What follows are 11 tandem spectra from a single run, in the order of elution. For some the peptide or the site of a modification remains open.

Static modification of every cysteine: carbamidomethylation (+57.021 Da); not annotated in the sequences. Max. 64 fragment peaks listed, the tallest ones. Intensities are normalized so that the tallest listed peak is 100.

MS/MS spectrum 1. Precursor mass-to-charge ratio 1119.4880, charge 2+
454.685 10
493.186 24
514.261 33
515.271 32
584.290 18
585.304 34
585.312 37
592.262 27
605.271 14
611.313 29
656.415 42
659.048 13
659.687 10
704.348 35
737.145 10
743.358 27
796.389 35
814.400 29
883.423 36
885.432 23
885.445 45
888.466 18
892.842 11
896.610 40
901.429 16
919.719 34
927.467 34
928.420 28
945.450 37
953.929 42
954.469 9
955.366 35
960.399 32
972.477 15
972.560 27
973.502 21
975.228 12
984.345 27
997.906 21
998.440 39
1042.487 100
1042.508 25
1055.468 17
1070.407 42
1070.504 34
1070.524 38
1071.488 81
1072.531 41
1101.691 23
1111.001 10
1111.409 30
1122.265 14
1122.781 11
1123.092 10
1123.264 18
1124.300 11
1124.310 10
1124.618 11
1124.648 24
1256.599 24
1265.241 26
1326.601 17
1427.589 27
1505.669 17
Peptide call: not identified

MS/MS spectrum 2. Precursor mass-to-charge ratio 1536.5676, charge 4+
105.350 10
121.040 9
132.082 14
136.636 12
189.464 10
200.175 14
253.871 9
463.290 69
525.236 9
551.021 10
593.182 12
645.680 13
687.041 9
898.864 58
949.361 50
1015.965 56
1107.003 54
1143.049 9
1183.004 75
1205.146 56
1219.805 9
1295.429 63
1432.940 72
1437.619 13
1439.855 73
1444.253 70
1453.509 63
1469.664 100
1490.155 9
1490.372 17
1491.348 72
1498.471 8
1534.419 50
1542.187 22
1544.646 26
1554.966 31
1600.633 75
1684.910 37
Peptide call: not identified

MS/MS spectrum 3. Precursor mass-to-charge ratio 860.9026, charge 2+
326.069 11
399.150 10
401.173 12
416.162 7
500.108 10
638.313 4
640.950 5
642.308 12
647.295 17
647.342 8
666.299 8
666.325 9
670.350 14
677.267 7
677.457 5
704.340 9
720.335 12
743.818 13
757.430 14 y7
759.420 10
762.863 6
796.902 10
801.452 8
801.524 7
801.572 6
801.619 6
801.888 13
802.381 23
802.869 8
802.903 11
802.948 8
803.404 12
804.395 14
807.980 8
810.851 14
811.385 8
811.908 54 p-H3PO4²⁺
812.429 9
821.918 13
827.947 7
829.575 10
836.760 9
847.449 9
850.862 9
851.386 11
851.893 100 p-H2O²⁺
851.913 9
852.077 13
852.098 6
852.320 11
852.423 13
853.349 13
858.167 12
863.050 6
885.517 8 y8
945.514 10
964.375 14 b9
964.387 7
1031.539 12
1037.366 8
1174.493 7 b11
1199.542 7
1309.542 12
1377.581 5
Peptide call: EGQAGS[Phospho]PEKPLSDLGR - 0.40

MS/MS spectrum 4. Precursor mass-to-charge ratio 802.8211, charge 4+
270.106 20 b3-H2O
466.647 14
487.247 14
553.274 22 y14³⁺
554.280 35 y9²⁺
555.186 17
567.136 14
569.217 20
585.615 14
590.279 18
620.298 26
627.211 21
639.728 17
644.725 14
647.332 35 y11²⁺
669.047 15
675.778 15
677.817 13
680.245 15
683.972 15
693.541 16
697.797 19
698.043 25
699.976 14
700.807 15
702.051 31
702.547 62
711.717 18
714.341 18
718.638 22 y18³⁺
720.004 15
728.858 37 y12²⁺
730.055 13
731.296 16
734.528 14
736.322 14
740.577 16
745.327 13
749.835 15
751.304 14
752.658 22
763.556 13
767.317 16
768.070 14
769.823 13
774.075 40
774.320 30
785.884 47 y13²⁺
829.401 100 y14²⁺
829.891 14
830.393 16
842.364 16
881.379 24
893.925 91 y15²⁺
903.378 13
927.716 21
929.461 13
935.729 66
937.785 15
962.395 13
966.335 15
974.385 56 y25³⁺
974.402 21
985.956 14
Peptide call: GTEPS[Phospho]TDGETS[Phospho]EAESNYSVSEHHDTILR - 0.20 or GT[Phospho]EPSTDGETS[Phospho]EAESNYSVSEHHDTILR - 0.15 or GT[Phospho]EPS[Phospho]TDGETSEAESNYSVSEHHDTILR - 0.10 or GTEPST[Phospho]DGETS[Phospho]EAESNYSVSEHHDTILR - 0.10
The peaks do not settle the modification site.

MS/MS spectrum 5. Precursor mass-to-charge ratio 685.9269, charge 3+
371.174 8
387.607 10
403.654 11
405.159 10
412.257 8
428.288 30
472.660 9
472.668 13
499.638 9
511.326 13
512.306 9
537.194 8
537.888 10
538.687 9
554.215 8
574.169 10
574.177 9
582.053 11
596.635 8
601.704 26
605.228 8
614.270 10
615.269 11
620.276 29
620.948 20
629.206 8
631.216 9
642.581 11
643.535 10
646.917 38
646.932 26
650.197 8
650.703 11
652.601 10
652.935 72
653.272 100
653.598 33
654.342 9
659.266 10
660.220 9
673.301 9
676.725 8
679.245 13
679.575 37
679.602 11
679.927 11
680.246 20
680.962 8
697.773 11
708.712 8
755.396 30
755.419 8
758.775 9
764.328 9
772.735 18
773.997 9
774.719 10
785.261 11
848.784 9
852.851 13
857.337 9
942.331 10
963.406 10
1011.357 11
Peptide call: none found

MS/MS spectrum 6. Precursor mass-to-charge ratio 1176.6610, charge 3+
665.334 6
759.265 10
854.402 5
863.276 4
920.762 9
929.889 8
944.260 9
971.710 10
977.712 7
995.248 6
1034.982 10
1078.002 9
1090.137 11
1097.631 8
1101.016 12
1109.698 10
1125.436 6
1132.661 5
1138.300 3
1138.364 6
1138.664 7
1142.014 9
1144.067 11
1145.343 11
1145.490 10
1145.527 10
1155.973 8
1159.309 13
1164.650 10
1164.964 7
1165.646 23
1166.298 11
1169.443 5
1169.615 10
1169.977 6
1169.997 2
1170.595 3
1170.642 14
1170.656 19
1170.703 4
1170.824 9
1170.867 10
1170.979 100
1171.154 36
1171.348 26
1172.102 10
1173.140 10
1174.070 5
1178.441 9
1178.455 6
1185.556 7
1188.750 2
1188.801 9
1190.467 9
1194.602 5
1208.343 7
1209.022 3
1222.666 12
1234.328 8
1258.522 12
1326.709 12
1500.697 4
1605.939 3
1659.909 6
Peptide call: unidentified

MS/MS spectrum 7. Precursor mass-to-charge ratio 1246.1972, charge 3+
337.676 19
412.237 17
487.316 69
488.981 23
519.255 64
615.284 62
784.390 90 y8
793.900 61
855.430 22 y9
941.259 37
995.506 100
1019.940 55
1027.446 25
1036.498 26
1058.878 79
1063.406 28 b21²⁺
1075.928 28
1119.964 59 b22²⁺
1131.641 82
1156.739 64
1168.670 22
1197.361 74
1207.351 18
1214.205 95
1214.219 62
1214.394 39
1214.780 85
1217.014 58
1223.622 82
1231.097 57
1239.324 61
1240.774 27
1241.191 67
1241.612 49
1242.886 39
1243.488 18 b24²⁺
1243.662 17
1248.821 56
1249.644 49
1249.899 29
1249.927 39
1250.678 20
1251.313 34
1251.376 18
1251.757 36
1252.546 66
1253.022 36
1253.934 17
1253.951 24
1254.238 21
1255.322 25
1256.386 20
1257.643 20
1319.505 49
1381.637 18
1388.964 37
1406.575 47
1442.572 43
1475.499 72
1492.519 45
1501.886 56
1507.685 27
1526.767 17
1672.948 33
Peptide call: S[Phospho]PASAEAPGDSGERSEGEAMEICSEPVAASPAPAGER - 0.45

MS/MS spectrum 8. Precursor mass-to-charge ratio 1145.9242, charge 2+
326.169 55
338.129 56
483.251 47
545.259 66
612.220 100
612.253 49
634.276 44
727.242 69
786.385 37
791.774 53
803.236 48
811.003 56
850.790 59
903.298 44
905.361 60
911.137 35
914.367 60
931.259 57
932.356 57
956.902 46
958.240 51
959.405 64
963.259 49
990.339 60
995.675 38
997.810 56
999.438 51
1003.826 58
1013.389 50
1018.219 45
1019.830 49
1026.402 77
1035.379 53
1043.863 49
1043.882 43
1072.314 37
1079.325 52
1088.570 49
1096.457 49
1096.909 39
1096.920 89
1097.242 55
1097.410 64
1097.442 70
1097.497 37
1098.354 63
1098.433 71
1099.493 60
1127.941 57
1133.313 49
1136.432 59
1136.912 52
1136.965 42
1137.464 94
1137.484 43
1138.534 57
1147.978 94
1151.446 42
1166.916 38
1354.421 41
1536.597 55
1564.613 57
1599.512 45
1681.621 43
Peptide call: no peptide assigned

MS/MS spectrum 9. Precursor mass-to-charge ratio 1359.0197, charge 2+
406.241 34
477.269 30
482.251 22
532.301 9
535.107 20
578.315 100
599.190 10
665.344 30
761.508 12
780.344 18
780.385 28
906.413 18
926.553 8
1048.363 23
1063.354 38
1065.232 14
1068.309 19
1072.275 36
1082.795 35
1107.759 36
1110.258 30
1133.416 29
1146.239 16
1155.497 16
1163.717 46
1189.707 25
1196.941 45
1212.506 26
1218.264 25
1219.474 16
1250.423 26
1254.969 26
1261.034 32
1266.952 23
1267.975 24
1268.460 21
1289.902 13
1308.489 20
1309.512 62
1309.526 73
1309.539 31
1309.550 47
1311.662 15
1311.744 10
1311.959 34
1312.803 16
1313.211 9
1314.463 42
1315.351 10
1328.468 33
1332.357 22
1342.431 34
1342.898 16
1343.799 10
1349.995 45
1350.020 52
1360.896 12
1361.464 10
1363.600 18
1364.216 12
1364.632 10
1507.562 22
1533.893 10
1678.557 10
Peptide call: not identified

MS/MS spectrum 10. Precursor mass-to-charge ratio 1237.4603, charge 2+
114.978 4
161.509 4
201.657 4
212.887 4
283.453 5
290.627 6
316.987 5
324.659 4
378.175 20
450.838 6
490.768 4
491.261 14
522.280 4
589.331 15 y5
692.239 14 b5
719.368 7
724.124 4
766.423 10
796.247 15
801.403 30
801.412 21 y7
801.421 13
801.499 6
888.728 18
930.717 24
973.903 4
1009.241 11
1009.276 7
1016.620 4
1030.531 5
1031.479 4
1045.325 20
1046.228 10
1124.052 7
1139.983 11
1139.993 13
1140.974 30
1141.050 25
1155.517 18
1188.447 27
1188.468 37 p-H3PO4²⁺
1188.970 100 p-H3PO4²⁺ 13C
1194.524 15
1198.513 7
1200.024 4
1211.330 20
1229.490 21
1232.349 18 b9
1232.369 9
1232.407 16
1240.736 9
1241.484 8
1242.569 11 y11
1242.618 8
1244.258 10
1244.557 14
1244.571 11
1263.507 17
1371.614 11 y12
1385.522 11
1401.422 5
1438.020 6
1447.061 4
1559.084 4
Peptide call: [Gln->pyro-Glu]-QHY[Phospho]LSS[Phospho]EDEPDDNPDVLDSR - 0.60 or [Gln->pyro-Glu]-QHY[Phospho]LS[Phospho]SEDEPDDNPDVLDSR - 0.20 or [Gln->pyro-Glu]-QHYLS[Phospho]S[Phospho]EDEPDDNPDVLDSR - 0.10
The peaks do not settle the modification site.

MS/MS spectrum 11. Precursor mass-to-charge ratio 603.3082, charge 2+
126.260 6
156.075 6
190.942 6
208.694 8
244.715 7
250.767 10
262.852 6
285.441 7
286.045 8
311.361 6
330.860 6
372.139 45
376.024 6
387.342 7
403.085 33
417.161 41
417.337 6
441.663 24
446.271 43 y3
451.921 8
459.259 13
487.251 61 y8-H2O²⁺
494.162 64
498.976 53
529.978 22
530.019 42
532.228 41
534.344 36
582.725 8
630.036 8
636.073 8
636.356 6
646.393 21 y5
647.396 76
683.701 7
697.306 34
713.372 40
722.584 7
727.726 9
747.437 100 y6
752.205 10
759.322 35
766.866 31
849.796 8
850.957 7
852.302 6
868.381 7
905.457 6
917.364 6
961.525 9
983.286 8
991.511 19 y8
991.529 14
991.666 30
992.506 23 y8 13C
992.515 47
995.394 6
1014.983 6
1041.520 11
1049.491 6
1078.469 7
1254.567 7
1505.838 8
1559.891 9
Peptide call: DVDETISWIK - 0.65

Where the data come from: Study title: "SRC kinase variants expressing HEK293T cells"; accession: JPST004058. Sample species: Homo sapiens. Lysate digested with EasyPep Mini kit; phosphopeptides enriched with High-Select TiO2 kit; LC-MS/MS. Experimental condition: strain: HEK293T; material: cell lysate; extract: TiO2 phosphopeptide enrichment; genotype: GFP only (control). The proteins underwent trypsin digestion.